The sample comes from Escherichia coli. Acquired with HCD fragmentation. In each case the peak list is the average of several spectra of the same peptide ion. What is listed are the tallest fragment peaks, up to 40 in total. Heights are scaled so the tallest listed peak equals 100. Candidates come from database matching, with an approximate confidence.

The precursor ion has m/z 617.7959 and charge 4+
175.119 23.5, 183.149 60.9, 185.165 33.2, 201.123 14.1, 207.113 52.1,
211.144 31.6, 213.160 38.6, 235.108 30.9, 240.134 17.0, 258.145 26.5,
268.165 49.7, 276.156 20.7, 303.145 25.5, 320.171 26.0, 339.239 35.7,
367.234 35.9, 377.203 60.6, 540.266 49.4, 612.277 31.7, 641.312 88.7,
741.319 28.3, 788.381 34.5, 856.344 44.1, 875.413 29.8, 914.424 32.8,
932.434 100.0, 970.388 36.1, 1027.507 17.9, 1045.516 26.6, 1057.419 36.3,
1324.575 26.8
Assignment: YRYEEDNSPLGVIGSFTYTEK
ID confidence: almost certain, 99%
Alternative assignments: n/a
Share of listed intensity explained: 92%
Backbone bonds with an ion: 15 of 20
Ions assigned:
- 183.149: PL-28 internal
- 185.165: VI-28 internal
- 207.113: SF-28 internal
- 211.144: PL internal
- 213.160: VI internal
- 235.108: SF internal
- 258.145: y2-18
- 268.165: PLG internal
- 276.156: y2
- 303.145: b2-17
- 320.171: b2
- 367.234: PLGV internal
- 377.203: y3
- 540.266: y4
- 612.277: b4
- 641.312: y5
- 741.319: b5
- 788.381: y6
- 856.344: b6
- 875.413: y7
- 914.424: b16^2+
- 932.434: y8
- 970.388: b7
- 1027.507: y9-18
- 1045.516: y9
- 1057.419: b8
- 1324.575: b11